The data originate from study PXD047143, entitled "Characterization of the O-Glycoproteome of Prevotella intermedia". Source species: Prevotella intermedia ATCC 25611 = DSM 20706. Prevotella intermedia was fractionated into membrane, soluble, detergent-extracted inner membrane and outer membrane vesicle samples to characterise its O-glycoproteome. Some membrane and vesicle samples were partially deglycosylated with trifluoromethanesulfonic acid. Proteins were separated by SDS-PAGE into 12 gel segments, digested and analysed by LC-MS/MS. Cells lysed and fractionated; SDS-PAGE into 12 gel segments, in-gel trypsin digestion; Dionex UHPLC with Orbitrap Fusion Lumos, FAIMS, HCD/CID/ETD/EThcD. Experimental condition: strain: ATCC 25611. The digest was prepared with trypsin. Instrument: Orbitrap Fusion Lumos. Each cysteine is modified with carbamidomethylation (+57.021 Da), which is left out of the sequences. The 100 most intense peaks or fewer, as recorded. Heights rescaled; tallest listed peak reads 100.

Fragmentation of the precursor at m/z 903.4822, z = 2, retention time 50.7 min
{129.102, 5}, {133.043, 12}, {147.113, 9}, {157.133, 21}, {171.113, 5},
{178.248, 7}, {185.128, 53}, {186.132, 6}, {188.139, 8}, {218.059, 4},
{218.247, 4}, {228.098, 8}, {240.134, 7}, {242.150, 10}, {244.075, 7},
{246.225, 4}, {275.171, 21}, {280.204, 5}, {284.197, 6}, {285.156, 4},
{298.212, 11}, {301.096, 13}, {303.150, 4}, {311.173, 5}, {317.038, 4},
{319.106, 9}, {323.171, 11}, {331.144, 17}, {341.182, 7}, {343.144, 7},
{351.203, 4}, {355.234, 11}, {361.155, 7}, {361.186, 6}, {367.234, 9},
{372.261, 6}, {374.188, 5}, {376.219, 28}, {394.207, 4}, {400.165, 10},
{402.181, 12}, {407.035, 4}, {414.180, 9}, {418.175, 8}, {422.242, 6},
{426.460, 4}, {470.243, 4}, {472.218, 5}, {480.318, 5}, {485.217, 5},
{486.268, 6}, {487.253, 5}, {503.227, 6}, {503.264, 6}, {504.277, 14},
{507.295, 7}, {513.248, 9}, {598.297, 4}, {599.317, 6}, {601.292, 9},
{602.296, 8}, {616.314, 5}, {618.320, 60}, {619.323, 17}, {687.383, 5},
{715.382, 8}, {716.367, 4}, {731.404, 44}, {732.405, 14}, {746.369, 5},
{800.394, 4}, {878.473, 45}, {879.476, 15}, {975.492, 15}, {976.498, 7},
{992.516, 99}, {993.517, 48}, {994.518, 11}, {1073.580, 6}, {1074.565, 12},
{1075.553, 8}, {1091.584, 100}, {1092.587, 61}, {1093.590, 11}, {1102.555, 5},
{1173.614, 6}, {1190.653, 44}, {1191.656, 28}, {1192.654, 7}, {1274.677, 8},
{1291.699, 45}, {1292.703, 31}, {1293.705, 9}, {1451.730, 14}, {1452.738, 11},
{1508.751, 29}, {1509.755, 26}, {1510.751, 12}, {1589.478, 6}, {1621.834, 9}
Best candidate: LALGCTVVNFLNQTGAK, probability 0.99
Molecular formula: C79H132N22O24S
Monoisotopic mass: 1804.9506 Da
Mass error: -0.4 ppm
Intensity explained: 84%
Precursor neutral mass: 1804.950 Da
Peak annotations:
129.102: y1-H2O
133.043: imm. C(cam)
147.113: y1
157.133: a2
171.113: int. LG
185.128: b2
186.132: b2 M+1
218.059: int. GC
242.150: int. ALG
275.171: y3
280.204: b3-H2O
298.212: b3
301.096: int. GCT-H2O
319.106: int. GCT
331.144: int. LGC
343.144: int. CTV-H2O
355.234: b4
361.155: int. CTV
361.186: int. VNF
376.219: y4
402.181: int. ALGC
418.175: int. GCTV
486.268: y5-H2O
487.253: y5-NH3
503.264: int. FLNQ
504.277: y5
598.297: b6-H2O
601.292: y6-NH3
616.314: b6
618.320: y6
619.323: y6 M+1
687.383: a7
715.382: b7
731.404: y7
732.405: y7 M+1
746.369: y14-NH3 2+
878.473: y8
879.476: y8 M+1
975.492: y9-NH3
976.498: y9-NH3 M+1
992.516: y9
993.517: y9 M+1
994.518: y9 M+2
1073.580: y10-H2O
1074.565: y10-NH3
1075.553: b10
1091.584: y10
1092.587: y10 M+1
1093.590: y10 M+2
1190.653: y11
1191.656: y11 M+1
1192.654: y11 M+2
1274.677: y12-NH3
1291.699: y12
1292.703: y12 M+1
1293.705: y12 M+2
1451.730: y13
1452.738: y13 M+1
1508.751: y14
1509.755: y14 M+1
1510.751: y14 M+2
1621.834: y15